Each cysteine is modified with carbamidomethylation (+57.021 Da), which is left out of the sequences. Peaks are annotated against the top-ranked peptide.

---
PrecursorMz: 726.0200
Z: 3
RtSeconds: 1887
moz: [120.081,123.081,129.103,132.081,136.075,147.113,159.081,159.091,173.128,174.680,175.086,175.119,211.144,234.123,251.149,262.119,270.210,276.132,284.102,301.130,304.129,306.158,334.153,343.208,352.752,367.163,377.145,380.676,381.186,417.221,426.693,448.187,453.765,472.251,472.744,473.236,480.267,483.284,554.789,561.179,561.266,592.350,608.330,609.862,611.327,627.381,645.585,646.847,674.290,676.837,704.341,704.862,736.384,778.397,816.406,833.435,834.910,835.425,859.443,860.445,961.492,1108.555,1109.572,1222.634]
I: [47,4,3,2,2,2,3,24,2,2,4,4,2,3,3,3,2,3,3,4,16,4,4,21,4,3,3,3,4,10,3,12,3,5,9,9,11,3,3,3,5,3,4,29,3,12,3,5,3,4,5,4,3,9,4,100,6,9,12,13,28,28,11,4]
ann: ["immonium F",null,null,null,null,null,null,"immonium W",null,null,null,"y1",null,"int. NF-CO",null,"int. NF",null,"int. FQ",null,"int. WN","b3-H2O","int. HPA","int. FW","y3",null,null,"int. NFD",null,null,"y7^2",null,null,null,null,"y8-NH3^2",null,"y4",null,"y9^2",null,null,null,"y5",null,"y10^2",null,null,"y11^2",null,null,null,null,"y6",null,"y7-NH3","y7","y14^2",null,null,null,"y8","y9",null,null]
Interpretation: SSFWNFDALFQPQQHPAR
Estimated probability: 99%
Close rivals: none close
Modifications: none
Elemental formula: C101H138N28O27
Monoisotopic mass: 2175.0286 Da
Precursor error: +4.4 ppm
Bonds covered: 11 of 17
From protein: Phenylalanine--tRNA ligase alpha subunit (FARSA, Q9Y285)
Taxon: Homo sapiens
Order not shown by the fragments: S1-W4, N5-D7, P16-A17

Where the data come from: Source species: Homo sapiens. Sample conditions: run type: fraction series; strain: HEK293; material: cells; fraction: 18. The peptide ions were fragmented by HCD.